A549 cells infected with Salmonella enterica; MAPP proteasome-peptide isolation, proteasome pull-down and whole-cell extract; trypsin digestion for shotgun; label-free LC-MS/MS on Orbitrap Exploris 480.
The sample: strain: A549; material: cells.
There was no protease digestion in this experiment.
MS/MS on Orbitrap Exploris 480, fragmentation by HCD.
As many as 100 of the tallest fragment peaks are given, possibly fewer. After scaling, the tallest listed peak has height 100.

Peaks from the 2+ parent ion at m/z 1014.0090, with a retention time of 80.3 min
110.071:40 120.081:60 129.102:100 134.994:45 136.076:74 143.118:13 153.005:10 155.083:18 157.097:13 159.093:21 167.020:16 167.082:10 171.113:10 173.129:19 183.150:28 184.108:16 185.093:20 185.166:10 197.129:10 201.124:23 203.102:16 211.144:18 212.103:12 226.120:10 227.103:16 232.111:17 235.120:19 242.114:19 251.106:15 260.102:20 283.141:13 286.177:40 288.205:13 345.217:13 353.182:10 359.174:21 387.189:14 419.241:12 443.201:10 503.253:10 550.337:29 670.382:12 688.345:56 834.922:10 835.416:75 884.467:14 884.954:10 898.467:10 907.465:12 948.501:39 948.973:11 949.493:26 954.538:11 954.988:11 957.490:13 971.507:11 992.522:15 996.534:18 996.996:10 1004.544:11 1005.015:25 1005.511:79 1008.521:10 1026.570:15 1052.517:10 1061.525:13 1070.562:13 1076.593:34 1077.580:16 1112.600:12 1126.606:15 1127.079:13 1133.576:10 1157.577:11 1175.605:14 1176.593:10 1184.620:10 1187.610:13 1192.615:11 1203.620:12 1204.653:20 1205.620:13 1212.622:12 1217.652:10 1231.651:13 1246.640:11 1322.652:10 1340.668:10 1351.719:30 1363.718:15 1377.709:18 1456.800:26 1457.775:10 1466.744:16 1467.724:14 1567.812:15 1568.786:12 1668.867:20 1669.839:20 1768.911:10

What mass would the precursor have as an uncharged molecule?
Evaluating 2 × (m/z − 1.00728) gives 2026.003 Da.

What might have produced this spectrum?
- QMVTTDFQKIFPMGDRL | 0.99

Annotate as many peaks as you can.
| m/z | ion |
|---|---|
| 120.081 | Imm-F |
| 232.111 | a2 |
| 260.102 | b2 |
| 288.205 | y2 |
| 359.174 | b3 |
| 443.201 | b4-NH3 |
| 688.345 | y6 |
| 834.922 | y14²⁺ |
| 835.416 | y7 |
| 884.467 | y15²⁺ |
| 948.501 | y8 |
| 1005.015 | precursor-H2O²⁺ |
| 1005.511 | precursor-NH3²⁺ |
| 1061.525 | b9-H2O |
| 1076.593 | y9 |
| 1187.610 | y10-NH3 |
| 1192.615 | b10 |
| 1204.653 | y10 |
| 1322.652 | b11-NH3 |
| 1351.719 | y11 |
| 1466.744 | y12 |
| 1567.812 | y13 |
| 1668.867 | y14 |

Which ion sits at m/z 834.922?
The peak at m/z 834.922 is the ion y14²⁺, which here means the last 14 residues (TTDFQKIFPMGDRL), charge 2+.

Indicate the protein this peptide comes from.
Proteasome subunit beta type-3 (PSMB3, P49720, Homo sapiens), residues 33 to 49.